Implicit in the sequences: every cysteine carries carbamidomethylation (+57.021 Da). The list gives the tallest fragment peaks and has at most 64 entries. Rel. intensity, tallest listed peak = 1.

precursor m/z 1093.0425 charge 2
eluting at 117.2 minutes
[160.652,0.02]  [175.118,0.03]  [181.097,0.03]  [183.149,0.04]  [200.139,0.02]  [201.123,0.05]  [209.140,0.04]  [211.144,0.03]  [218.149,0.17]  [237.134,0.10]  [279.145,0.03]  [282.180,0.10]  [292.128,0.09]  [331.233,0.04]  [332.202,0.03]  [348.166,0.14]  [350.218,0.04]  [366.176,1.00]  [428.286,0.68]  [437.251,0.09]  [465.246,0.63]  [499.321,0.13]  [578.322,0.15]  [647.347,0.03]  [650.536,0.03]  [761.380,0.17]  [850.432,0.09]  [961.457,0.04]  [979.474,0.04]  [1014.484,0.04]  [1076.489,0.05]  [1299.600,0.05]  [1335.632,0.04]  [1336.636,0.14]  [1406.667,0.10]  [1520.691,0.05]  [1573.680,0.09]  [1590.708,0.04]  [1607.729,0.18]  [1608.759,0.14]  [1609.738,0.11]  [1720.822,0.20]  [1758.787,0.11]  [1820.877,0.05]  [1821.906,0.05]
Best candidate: DIHVLSNASCTTNCLAPLAK 99%
Modifications: only the fixed ones
Mass error: +1.7 ppm
Bond coverage: 12 of 19
Observed mass: 2184.070 Da
Residues whose order the peaks leave open: D1-H3, S9-T12, N13-C14, A19-K20
Explained peaks: internal-PL-CO (183.149) | y2-H2O (200.139) | a2 (201.123) | internal-HV-CO (209.140) | internal-PL (211.144) | y2 (218.149) | internal-HV (237.134) | internal-LAP (282.180) | y3 (331.233) | b3-H2O (348.166) | internal-IHV (350.218) | b3 (366.176) | y4 (428.286) | a4 (437.251) | b4 (465.246) | y5 (499.321) | b5 (578.322) | b6-H2O (647.347) | b7-H2O (761.380) | b8 (850.432) | b12 (1299.600) | y12 (1335.632) | y13 (1406.667) | y14 (1520.691) | b14 (1573.680) | y15-NH3 (1590.708) | y15 (1607.729) | y16 (1720.822)

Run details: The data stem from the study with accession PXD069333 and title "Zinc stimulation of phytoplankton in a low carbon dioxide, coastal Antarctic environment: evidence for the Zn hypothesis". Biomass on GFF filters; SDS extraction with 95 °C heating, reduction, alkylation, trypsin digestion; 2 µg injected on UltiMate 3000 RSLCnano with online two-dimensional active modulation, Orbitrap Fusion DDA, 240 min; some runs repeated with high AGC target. Enzyme used for proteolysis: trypsin. The measurements were made on Orbitrap Fusion.